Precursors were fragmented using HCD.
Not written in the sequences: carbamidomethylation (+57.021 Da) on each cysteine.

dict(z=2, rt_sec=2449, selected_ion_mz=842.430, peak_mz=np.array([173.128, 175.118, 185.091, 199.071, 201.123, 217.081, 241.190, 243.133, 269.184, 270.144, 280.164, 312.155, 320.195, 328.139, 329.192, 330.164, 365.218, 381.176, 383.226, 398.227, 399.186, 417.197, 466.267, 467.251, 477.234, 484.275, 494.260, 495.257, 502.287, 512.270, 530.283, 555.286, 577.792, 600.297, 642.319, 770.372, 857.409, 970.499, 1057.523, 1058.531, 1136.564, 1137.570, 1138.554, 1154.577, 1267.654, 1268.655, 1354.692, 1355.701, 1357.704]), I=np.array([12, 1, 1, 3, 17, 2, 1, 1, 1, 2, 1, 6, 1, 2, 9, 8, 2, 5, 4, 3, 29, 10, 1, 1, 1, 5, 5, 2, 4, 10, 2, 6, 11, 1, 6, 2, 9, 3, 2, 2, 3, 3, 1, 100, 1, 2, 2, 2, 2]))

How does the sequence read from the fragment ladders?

Precursor record: m/z 842.430 | charge 2+ | neutral mass 1682.845 Da.

y series, C-terminal residue first, counted from water plus a proton (19.018):
y1 175.118: +156.100 = R
y3 329.192: +154.074 = a gap (could be G + P, in either order)
y5 555.286: +226.094 = a gap (could be E + P, in either order)
y6 642.319: +87.033 = S
y7 770.372: +128.053 = Q
y8 857.409: +87.037 = S
y9 970.499: +113.090 = L/I
y10 1057.523: +87.024 = S
y11 1154.577: +97.054 = P
y12 1267.654: +113.077 = L/I
y13 1354.692: +87.038 = S
From the last y ion up to MH+: 329.16 = a stretch of undetermined residues

From the N-terminus, the b series, with one proton (1.007) as its origin:
b2 201.123: +200.116 = a gap (could be L/I + S, or T + V, in either order)
b3 330.164: +129.041 = E
b4 417.197: +87.033 = S
b5 530.283: +113.086 = L/I

Sequence with mass gaps: <gap 200.116>ESLPSLSQS<gap 226.094><gap 154.074>R. L = Leu or Ile.

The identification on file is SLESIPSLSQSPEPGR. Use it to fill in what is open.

200.116 = SL (calculated 200.116)
226.094 = PE (calculated 226.095)
154.074 = PG (calculated 154.074)
The peptide's calculated mass is 1682.848 Da.

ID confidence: 99%
What each peak is:
  173.128 a2
  175.118 y1
  185.091 internal-PS
  199.071 internal-ES-18
  201.123 b2
  217.081 internal-ES
  243.133 internal-LE
  312.155 b3-18
  329.192 y3
  330.164 b3
  381.176 internal-PEPG
  399.186 b4-18
  417.197 b4
  477.234 y9-17^2
  502.287 a5
  512.270 b5-18
  530.283 b5
  555.286 y5
  577.792 y11^2
  600.297 internal-PSLSQS
  642.319 y6
  770.372 y7
  857.409 y8
  970.499 y9
  1057.523 y10
  1058.531 y10 iso1
  1136.564 y11-18
  1137.570 y11-18 iso1
  1154.577 y11
  1267.654 y12
  1354.692 y13
  1355.701 y13 iso1